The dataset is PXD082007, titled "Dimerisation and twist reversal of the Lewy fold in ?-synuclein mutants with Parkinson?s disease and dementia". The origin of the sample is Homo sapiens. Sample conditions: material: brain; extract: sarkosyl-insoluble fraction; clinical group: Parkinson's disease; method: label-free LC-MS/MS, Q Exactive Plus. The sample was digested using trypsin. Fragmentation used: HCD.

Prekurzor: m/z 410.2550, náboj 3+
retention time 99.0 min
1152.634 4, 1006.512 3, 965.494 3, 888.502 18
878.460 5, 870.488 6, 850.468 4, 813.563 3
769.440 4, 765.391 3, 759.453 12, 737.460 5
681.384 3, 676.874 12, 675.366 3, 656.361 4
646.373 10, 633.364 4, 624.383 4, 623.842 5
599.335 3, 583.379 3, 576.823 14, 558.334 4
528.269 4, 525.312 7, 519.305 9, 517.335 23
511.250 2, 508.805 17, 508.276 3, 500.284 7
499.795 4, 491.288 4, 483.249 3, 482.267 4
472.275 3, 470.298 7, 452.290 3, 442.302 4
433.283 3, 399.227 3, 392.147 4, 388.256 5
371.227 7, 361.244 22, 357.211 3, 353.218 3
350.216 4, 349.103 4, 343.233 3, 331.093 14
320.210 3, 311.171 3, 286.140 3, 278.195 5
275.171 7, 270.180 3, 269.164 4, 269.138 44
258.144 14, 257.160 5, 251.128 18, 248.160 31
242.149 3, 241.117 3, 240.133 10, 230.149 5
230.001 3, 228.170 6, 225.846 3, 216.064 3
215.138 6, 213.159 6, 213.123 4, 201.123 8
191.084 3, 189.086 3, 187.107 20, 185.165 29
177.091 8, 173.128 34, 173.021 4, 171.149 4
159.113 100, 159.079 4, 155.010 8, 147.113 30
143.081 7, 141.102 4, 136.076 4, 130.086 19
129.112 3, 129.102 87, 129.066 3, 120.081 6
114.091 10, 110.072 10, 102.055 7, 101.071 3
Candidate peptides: {"LVKELEGVITK": "99%"}
Theoretical neutral mass: 1227.7438 Da
Precursor error: -0.5 ppm
Matched intensity: 41%
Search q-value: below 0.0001
Taxon: Homo sapiens
Neutral mass: 1227.743 Da
Residues the ladder does not order: none
Explained peaks: imm E (102.06), y1-H2O (129.10), y1-NH3 (130.09), y1 (147.11), a2 (185.17), b2 (213.16), y2-H2O (230.15), y2 (248.16), int(GVI) (270.18), int(EGV) (286.14), y3-H2O (343.23), int(VKE) (357.21), y3 (361.24), y7-H2O++ (371.23), y4-H2O (442.30), b4-H2O (452.29), b4 (470.30), y9-H2O++ (499.80), y9-NH3++ (500.28), y9++ (508.81), y5 (517.34), y10++ (558.33), b5 (583.38), y6 (646.37), y7 (759.45), b7 (769.44), y8-H2O (870.49), y8 (888.50)
Looks chimeric with: SVVSLDGDKLVHIQK, charge 4, m/z 410.24; its peaks: b2 (187.11), y2 (275.17), y3 (388.26), y4 (525.31), y5 (624.38), y6 (737.46), y10 (1152.63)